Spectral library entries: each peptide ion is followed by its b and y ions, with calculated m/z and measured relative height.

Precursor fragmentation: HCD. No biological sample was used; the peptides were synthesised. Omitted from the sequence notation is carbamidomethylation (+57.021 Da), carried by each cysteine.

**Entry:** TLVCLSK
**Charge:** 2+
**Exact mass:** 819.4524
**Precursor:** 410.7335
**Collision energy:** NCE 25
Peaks
[147.113,1] "y1"
[215.139,23] "b2"
[234.145,4] "y2"
[303.668,2] "y5²⁺"
[347.229,5] "y3"
[360.210,4] "y6²⁺"
[507.260,18] "y4"
[606.328,100] "y5"
[719.412,9] "y6"

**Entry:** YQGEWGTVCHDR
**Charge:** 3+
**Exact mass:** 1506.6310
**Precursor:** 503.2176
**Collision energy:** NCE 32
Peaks
[175.119,49] "y1"
[214.106,2] "y3²⁺"
[290.146,21] "y2"
[292.129,39] "b2"
[294.121,11] "y4²⁺"
[343.656,9] "y5²⁺"
[349.151,5] "b3"
[394.179,14] "y6²⁺"
[422.690,43] "y7²⁺"
[427.205,36] "y3"
[478.193,2] "b4"
[515.730,62] "y8²⁺"
[580.251,5] "y9²⁺"
[587.235,96] "y4"
[608.762,56] "y10²⁺"
[664.273,54] "b5"
[672.791,6] "y11²⁺"
[686.304,47] "y5"
[721.294,14] "b6"
[787.352,31] "y6"
[822.342,4] "b7"
[844.373,100] "y7"
[921.410,5] "b8"
[1030.452,30] "y8"
[1159.495,2] "y9"

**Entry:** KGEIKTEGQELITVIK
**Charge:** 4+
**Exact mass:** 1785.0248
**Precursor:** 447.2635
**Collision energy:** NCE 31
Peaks
[147.113,31] "y1"
[186.124,4] "b2"
[230.660,5] "y4²⁺"
[260.197,51] "y2"
[287.202,5] "y5²⁺"
[315.166,9] "b3"
[359.265,19] "y3"
[367.524,1] "b10³⁺"
[393.721,3] "b7²⁺"
[422.232,9] "b8²⁺"
[428.250,31] "b4"
[460.313,100] "y4"
[486.261,20] "b9²⁺"
[550.783,74] "b10²⁺"
[556.345,5] "b5"
[573.397,64] "y5"
[607.325,27] "b11²⁺"
[657.393,2] "b6"
[686.481,8] "y6"
[815.524,2] "y7"
[843.457,2] "b8"
[971.516,3] "b9"
[1100.558,3] "b10"

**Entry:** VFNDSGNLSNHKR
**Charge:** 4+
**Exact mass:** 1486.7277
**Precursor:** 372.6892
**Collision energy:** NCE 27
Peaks
[175.119,44] "y1"
[220.640,11] "y3²⁺"
[247.144,49] "b2"
[252.149,2] "y6³⁺"
[277.662,15] "y4²⁺"
[290.163,2] "y7³⁺"
[303.214,26] "y2"
[321.178,100] "y5²⁺"
[361.187,30] "b3"
[377.720,98] "y6²⁺"
[434.741,54] "y7²⁺"
[440.273,27] "y3"
[463.252,99] "y8²⁺"
[476.214,40] "b4"
[506.768,20] "y9²⁺"
[554.316,35] "y4"
[564.281,18] "y10²⁺"
[621.303,8] "y11²⁺"
[641.348,85] "y5"
[754.432,14] "y6"

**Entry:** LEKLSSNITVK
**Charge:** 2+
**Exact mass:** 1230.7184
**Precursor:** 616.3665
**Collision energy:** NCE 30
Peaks
[147.113,18] "y1"
[243.134,27] "b2"
[246.181,12] "y2"
[347.229,12] "y3"
[484.313,30] "b4"
[495.303,100] "y9²⁺"
[559.824,24] "y10²⁺"
[571.345,6] "b5"
[574.356,3] "y5"
[661.388,15] "y6"
[748.420,85] "y7"
[861.504,82] "y8"
[885.504,3] "b8"
[986.552,3] "b9"
[989.599,30] "y9"
[1118.642,3] "y10"

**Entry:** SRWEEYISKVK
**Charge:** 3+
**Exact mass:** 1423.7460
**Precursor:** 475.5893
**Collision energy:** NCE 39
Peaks
[147.113,85] "y1"
[244.140,27] "b2"
[246.181,35] "y2"
[374.276,11] "y3"
[430.220,23] "b3"
[461.308,68] "y4"
[559.262,56] "b4"
[574.392,26] "y5"
[688.305,100] "b5"
[737.456,8] "y6"
[851.368,31] "b6"

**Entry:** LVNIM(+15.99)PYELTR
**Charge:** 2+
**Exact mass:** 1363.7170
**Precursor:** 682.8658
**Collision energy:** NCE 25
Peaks
[175.119,3] "y1"
[213.160,15] "b2"
[276.167,4] "y2"
[327.203,33] "b3"
[389.251,4] "y3"
[389.708,2] "y6²⁺"
[440.287,14] "b4"
[463.226,8] "y7²⁺"
[518.293,3] "y4"
[519.768,6] "y8²⁺"
[576.790,29] "y9²⁺"
[587.322,22] "b5"
[626.324,5] "y10²⁺"
[681.357,3] "y5"
[778.409,100] "y6"
[925.445,54] "y7"
[1038.529,19] "y8"
[1089.565,1] "b9"
[1152.572,26] "y9"

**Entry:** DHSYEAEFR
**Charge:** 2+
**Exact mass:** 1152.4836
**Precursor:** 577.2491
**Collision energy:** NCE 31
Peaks
[175.119,9] "y1"
[253.093,95] "b2"
[322.187,30] "y2"
[340.125,15] "b3"
[451.230,2] "y3"
[503.188,1] "b4"
[519.736,13] "y8²⁺"
[522.267,16] "y4"
[632.231,3] "b5"
[651.310,18] "y5"
[703.268,3] "b6"
[814.373,40] "y6"
[832.311,4] "b7"
[901.405,100] "y7"

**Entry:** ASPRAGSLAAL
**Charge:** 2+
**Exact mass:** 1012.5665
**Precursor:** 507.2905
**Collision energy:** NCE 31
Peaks
[132.102,45] "y1"
[159.076,10] "b2"
[203.139,57] "y2"
[274.176,5] "y3"
[370.706,26] "b8²⁺"
[406.225,28] "b9²⁺"
[412.230,3] "b4"
[428.256,5] "y9²⁺"
[441.743,6] "b10²⁺"
[483.267,2] "b5"
[540.289,2] "b6"
[627.321,7] "b7"
[740.405,45] "b8"
[758.452,2] "y8"
[811.442,100] "b9"
[855.505,19] "y9"
[882.479,47] "b10"

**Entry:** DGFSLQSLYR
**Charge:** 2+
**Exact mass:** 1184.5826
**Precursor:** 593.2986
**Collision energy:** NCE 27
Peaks
[173.056,4] "b2"
[175.119,10] "y1"
[320.124,23] "b3"
[333.682,2] "y5²⁺"
[338.182,18] "y2"
[390.224,3] "y6²⁺"
[407.156,14] "b4"
[433.740,2] "y7²⁺"
[451.266,10] "y3"
[507.274,9] "y8²⁺"
[520.240,4] "b5"
[538.298,47] "y4"
[666.357,77] "y5"
[735.331,1] "b7"
[779.441,41] "y6"
[866.473,100] "y7"
[1013.541,5] "y8"

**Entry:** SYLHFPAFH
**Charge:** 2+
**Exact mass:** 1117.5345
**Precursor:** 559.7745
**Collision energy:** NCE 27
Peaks
[156.077,100] "y1"
[251.103,44] "b2"
[303.145,21] "y2"
[364.187,7] "b3"
[374.182,5] "y3"
[378.185,70] "y6²⁺"
[434.727,57] "y7²⁺"
[471.235,78] "y4"
[501.246,45] "b4"
[516.259,11] "y8²⁺"
[618.303,76] "y5"
[648.314,55] "b5"
[745.367,2] "b6"
[755.362,57] "y6"
[816.404,22] "b7"
[868.446,19] "y7"
[963.472,45] "b8"